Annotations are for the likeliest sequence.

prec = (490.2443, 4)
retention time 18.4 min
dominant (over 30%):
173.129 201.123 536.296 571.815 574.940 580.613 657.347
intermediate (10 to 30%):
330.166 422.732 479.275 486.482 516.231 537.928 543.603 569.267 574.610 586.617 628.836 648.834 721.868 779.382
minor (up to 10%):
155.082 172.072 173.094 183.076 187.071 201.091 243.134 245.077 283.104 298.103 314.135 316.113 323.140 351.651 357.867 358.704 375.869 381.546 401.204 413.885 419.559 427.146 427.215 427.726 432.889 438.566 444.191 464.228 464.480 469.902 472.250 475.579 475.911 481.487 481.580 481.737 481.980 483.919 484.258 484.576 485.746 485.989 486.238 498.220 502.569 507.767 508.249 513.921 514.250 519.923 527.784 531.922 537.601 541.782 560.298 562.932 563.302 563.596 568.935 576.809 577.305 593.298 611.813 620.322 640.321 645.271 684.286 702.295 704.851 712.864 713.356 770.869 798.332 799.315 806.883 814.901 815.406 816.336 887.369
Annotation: 560.298 y4, 358.704 y5²⁺, 422.732 y6²⁺, 479.275 y7²⁺, 536.296 y8²⁺, 357.867 y8³⁺, 571.815 y9²⁺, 381.546 y9³⁺, 628.836 y10²⁺, 419.559 y10³⁺, 657.347 y11²⁺, 438.566 y11³⁺, 721.868 y12²⁺, 481.580 y12³⁺, 779.382 y13²⁺, 519.923 y13³⁺, 814.901 y14²⁺, 543.603 y14³⁺, 586.617 y15³⁺, 201.123 b2, 330.166 b3, 401.204 b4, 516.231 b5, 645.271 b6, 702.295 b7, 816.336 b8, 887.369 b9, 527.784 y8-NH3²⁺, 563.302 y9-NH3²⁺, 620.322 y10-NH3²⁺, 648.834 y11-NH3²⁺, 712.864 y12-H2O²⁺, 713.356 y12-NH3²⁺, 770.869 y13-NH3²⁺, 498.220 b5-H2O, 684.286 b7-H2O, 798.332 b8-H2O, 799.315 b8-NH3, 173.129 a2, 485.746 precursor-H2O⁴⁺, 485.989 precursor-NH3⁴⁺, 172.072 int(GN), 187.071 int(AD), 243.134 int(LE), 245.077 int(DE), 298.103 int(EAD-H2O), 316.113 int(EAD), 486.238 precursor-NH3⁴⁺ 13C, 815.406 y14²⁺ 13C
Top candidate: SLEADEGNANIQRPC(cam)RK
Probability correct: 99%
Modifications: carbamidomethylation on C15
Formula: C78H132N28O29S
Theoretical neutral mass: 1956.9436 Da
Error: +2.3 ppm
Residues the ladder does not order: S1-L2, P14-K17

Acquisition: Sample details: run type: standard. The peptide ions were fragmented by HCD. Source: synthetic peptides.